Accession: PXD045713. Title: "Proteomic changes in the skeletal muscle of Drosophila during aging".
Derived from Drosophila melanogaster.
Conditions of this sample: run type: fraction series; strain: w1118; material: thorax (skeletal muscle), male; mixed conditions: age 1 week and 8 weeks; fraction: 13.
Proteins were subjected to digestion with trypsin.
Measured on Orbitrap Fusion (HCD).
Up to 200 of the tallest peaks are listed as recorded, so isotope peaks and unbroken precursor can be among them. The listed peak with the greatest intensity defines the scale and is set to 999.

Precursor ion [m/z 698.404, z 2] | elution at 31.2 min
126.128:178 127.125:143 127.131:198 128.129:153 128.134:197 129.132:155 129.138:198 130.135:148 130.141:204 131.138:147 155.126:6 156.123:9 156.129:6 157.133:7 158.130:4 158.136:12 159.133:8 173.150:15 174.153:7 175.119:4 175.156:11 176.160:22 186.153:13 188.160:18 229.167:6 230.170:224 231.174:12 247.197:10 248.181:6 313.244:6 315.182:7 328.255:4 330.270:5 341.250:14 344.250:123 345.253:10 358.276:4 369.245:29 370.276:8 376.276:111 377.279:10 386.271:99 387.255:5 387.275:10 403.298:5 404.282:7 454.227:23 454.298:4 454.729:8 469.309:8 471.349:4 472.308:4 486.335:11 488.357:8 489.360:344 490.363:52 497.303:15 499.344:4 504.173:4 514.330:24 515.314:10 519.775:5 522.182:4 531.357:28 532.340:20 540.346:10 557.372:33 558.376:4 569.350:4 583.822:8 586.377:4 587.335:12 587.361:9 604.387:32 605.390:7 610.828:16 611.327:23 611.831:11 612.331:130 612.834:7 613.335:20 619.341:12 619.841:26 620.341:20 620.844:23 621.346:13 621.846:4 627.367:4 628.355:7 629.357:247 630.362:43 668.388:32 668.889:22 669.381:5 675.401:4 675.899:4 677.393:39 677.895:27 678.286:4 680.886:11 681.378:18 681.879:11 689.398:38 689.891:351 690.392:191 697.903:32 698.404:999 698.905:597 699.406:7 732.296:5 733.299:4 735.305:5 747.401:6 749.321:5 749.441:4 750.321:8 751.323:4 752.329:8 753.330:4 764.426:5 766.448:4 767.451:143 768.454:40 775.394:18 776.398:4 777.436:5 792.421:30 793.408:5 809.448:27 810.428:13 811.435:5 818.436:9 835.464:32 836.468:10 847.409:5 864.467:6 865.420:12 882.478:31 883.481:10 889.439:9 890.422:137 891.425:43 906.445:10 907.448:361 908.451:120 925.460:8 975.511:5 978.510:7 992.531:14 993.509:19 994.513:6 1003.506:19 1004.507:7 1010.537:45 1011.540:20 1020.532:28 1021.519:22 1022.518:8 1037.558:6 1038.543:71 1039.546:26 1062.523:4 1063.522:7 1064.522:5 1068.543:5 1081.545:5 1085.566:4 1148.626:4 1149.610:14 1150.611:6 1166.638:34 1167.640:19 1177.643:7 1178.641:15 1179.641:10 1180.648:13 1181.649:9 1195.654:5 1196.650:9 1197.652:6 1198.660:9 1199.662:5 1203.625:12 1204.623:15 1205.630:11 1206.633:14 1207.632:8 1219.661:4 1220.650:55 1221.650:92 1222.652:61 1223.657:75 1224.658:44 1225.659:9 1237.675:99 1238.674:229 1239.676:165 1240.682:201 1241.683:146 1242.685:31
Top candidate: (tmt)-RQDYDLK(tmt) (prob. 99%)
Modifications: a TMT 6/10/11-plex tag on the N-terminus and a TMT 6/10/11-plex tag on K7
Formula: C56[13C]8H104N14[15N]2O18
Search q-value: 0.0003
Precursor neutral mass: 1394.793 Da
Order not shown by the fragments: none
Identified fragments: reporter ion = 126.13 | reporter ion = 127.13 | reporter ion = 127.13 | reporter ion = 128.13 | reporter ion = 128.13 | reporter ion = 129.13 | reporter ion = 129.14 | reporter ion = 130.14 | reporter ion = 130.14 | reporter ion = 131.14 | cleaved tag = 230.17 | cleaved tag isotope = 231.17 | a1 = 358.28 | y1 = 376.28 | y1 isotope = 377.28 | b1 = 386.27 | b1 isotope = 387.28 | b5^2 = 454.23 | b5^2 isotope = 454.73 | y2-18 = 471.35 | a2 = 486.34 | y2 = 489.36 | y2 isotope = 490.36 | b2-17 = 497.30 | b2 = 514.33 | int. QDYD = 522.18 | y3-18 = 586.38 | y3-17 = 587.36 | y3 = 604.39 | y3 isotope = 605.39 | b3-17 = 612.33 | b3-17 isotope = 613.34 | b3 = 629.36 | b3 isotope = 630.36 | p-18^2 = 689.40 | p-17^2 = 689.89 | p-17^2 isotope = 690.39 | p^2 = 698.40 | p^2 isotope = 698.91 | p^2 2nd isotope = 699.41 | y4-18 = 749.44 | a4 = 764.43 | y4 = 767.45 | y4 isotope = 768.45 | b4-17 = 775.39 | b4-17 isotope = 776.40 | b4 = 792.42 | y5-18 = 864.47 | y5 = 882.48 | y5 isotope = 883.48 | b5-18 = 889.44 | b5-17 = 890.42 | b5-17 isotope = 891.43 | b5 = 907.45 | b5 isotope = 908.45 | y6-18 = 992.53 | y6-17 = 993.51 | y6-17 isotope = 994.51 | b6-17 = 1003.51 | b6-17 isotope = 1004.51 | y6 = 1010.54 | y6 isotope = 1011.54 | b6 = 1020.53